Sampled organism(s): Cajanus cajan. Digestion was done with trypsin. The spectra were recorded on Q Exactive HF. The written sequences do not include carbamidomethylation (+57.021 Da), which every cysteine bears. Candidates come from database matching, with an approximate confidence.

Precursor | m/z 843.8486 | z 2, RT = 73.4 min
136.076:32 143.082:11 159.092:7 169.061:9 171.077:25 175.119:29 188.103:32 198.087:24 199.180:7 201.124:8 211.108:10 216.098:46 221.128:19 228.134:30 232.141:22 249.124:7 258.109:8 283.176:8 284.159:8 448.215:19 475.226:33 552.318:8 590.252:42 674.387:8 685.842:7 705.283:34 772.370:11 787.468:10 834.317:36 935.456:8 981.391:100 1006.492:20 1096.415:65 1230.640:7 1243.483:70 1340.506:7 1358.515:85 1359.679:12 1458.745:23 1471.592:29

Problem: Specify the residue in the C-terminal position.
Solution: Residue: arginine (R).

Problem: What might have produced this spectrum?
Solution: NTLDFDFEDDNEGR
Est. probability: 99%

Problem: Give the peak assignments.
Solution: y1+ 175.119 | y2+ 232.141 | y4+ 475.226 | y5+ 590.252 | y6+ 705.283 | y7+ 834.317 | y8+ 981.391 | y9+ 1096.415 | y10+ 1243.483 | y11+ 1358.515 | y12+ 1471.592 | b2+ 216.098 | y11-H2O+ 1340.506 | b2-H2O+ 198.087 | a2+ 188.103

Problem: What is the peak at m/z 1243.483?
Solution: m/z 1243.483 represents y10+, namely the last 10 residues (FDFEDDNEGR), charge 1+.